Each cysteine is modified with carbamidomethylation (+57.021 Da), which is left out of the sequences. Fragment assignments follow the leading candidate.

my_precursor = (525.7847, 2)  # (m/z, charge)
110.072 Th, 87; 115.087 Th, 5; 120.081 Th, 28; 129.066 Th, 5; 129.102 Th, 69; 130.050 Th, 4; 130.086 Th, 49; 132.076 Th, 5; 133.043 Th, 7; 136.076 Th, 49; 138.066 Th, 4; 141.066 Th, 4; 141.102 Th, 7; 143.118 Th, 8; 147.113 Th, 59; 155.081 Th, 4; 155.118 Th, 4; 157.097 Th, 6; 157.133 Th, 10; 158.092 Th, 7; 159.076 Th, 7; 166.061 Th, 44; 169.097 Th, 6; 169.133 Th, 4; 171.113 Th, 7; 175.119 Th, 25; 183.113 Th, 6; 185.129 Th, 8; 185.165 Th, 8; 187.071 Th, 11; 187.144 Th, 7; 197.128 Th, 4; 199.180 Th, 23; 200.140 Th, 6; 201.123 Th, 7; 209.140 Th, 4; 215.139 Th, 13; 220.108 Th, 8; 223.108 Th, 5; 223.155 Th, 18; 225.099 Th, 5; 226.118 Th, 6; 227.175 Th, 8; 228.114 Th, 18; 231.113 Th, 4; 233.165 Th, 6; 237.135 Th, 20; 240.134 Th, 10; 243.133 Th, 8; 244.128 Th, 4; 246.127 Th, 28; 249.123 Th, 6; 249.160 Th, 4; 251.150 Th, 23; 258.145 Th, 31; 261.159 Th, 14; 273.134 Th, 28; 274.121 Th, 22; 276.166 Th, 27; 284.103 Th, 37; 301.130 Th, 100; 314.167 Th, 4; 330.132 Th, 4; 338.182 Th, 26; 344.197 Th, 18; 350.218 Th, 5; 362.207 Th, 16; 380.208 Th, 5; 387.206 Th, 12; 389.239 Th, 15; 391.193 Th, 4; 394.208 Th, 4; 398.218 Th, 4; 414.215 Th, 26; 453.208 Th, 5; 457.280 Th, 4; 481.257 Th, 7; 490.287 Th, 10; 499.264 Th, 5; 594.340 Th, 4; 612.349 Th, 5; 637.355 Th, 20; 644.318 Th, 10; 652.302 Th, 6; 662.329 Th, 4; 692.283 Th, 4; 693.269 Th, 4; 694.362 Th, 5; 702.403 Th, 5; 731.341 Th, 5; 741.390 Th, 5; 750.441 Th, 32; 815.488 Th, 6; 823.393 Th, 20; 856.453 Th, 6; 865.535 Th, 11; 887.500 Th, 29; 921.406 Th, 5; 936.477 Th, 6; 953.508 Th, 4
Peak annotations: {"147.113": "y1 +K", "389.239": "y3 +LE", "490.287": "y4 +T", "637.355": "y5 +F", "750.441": "y6 +L", "887.500": "y7 +H", "301.130": "b2 +YH", "414.215": "b3 +L", "662.329": "b5 +FT", "129.102": "y1-H2O", "130.086": "y1-NH3", "258.145": "y2-H2O", "237.135": "y4-NH3²⁺", "644.318": "b5-H2O", "273.134": "a2", "187.144": "TL-CO internal", "197.128": "TL-H2O internal", "215.139": "TL internal", "223.155": "HL-CO internal", "231.113": "FT-H2O internal", "233.165": "LF-CO internal", "243.133": "LE internal", "249.123": "FT internal", "251.150": "HL internal", "261.159": "LF internal", "344.197": "LFT-H2O internal", "362.207": "LFT internal", "398.218": "HLF internal", "499.264": "HLFT internal", "110.072": "H immonium", "120.081": "F immonium", "136.076": "Y immonium"}
Match: YHLFTLEK
Confidence: 99%
PTMs: none
Precursor error: +0.3 ppm
Share of listed intensity explained: 57%
Bond coverage: 6 of 7
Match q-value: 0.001
Neutral mass: 1049.555 Da
Order not shown by the fragments: L6-E7

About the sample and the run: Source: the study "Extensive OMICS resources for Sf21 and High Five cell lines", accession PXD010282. The study covers Spodoptera frugiperda and Trichoplusia ni. Recorded for this sample: strain: Sf21; material: cells; extract: tryptic peptides, high pH reversed-phase prefractionated; method: MaxQuant Andromeda peak list, HCD FTMS. Enzyme used for proteolysis: trypsin. Note that fragments of known charge are reported as if singly charged.